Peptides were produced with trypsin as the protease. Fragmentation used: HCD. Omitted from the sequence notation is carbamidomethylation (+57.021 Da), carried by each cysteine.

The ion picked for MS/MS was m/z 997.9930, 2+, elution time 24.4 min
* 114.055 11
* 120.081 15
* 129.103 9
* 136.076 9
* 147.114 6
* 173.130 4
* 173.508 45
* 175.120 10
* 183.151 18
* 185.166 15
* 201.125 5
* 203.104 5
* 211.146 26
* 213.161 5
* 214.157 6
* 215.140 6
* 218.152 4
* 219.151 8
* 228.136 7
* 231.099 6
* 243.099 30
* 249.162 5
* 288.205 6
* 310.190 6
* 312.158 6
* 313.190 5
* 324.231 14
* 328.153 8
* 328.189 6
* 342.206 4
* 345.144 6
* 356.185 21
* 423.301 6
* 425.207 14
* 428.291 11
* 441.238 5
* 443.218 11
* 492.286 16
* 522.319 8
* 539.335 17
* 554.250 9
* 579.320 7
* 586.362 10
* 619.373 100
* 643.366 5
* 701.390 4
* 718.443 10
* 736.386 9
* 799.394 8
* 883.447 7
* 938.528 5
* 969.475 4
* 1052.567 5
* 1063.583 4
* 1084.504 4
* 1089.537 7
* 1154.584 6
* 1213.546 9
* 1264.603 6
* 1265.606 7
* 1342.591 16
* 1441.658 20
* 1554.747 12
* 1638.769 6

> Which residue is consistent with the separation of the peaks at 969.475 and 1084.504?
That is a gap of 115.029, so it matches aspartate (D) (residue mass 115.027).

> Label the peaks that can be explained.
147.114 (y1) | 492.286 (y4) | 579.320 (y5) | 969.475 (y8) | 1084.504 (y9) | 1213.546 (y10) | 1342.591 (y11) | 1441.658 (y12) | 1554.747 (y13) | 231.099 (b2) | 328.153 (b3) | 441.238 (b4) | 129.103 (y1-H2O) | 203.104 (a2) | 120.081 (immonium F)

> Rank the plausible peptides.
{"TEPIIVEEDNEFSPFTK": 0.99}